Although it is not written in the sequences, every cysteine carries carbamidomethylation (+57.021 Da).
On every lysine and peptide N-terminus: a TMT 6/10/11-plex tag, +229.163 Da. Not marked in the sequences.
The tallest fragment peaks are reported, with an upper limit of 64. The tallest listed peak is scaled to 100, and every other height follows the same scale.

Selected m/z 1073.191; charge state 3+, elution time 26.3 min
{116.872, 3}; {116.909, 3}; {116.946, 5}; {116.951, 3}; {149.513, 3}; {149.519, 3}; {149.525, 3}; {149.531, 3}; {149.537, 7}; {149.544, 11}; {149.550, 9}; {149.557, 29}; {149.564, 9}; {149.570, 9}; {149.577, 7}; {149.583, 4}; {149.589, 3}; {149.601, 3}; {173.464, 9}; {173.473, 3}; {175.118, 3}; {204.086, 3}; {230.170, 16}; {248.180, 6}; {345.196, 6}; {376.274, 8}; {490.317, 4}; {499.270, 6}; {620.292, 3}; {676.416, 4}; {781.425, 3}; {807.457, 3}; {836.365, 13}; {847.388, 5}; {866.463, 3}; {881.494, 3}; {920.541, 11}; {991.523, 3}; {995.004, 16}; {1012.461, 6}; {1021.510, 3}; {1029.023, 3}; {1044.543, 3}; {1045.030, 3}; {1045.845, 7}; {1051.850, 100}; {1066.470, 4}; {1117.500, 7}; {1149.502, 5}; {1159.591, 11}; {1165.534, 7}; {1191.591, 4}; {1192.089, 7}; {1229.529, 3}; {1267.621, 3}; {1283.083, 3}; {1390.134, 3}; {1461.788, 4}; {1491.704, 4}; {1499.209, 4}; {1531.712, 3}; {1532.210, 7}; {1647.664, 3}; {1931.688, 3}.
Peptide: DSGMTDM[Oxidation]FVPCGGRPESIDLMSVNK
Match confidence: strong, 90%
Other possibilities: none close
Mods: oxidation on M7
Calculated monoisotopic mass: 3216.5329 Da
Matched intensity: 52%
Backbone bonds with an ion: 12 of 24
Taxon: Chaetomium thermophilum
Residues whose order the peaks leave open: S2-M4, T5-D6, M7-F8, P10-C11, G12-R14, P15-D19, S22-V23
Peak labels: {"230.17": "tag ion", "345.20": "b1", "376.27": "y1", "490.32": "y2", "620.29": "b4", "676.42": "y4", "807.46": "y5", "836.37": "b6", "866.46": "y14^2", "920.54": "y6", "995.00": "y16^2", "1044.54": "y17^2", "1051.85": "prec-64^3", "1066.47": "b8-64", "1149.50": "b19^2", "1159.59": "y19-64^2", "1165.53": "b9-64", "1191.59": "y19^2", "1192.09": "y19^2 isotope", "1229.53": "b9", "1461.79": "y11"}

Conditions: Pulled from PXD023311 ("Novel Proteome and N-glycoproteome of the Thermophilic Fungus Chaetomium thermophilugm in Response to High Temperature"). The origin of the sample is Thermochaetoides thermophila. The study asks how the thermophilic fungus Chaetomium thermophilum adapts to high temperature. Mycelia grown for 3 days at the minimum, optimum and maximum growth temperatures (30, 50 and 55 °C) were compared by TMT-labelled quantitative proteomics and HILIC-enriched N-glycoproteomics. Sample details: strain: CGMCC 3.17990; material: mycelium; medium: CCM medium; time: 3 days growth; temperature: 30, 50 and 55 °C mixed in one TMT set; fraction: 3. The digest was prepared with trypsin. Acquisition details: instrument Q Exactive Plus, fragmentation HCD.